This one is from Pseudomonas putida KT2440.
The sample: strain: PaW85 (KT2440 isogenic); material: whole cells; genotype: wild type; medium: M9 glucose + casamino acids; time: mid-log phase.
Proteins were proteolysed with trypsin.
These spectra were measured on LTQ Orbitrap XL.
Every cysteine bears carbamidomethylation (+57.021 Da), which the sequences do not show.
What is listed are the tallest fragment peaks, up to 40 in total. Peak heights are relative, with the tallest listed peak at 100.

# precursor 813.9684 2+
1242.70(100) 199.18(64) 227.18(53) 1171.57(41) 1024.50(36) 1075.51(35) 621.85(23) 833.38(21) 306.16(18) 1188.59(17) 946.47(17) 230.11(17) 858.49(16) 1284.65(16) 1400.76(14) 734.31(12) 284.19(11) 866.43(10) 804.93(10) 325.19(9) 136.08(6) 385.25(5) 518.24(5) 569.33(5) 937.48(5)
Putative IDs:
#1 LLGTPSSLALEDLAVK (strong)
Elemental formula: C73H127N17O24; Error: -1.1 ppm; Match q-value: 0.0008; Source protein: AsmA domain-containing protein (PP_0287, Q88R47); Residues: 349-364; Species: Pseudomonas putida; Stretches of unproven order: P5-S6, S7-L8, A9-K16
Peak annotations:
199.18 → a2
227.18 → b2
284.19 → b3
385.25 → b4
569.33 → b6
621.85 → y12^2+
858.49 → y8
1242.70 → y12
1400.76 → y14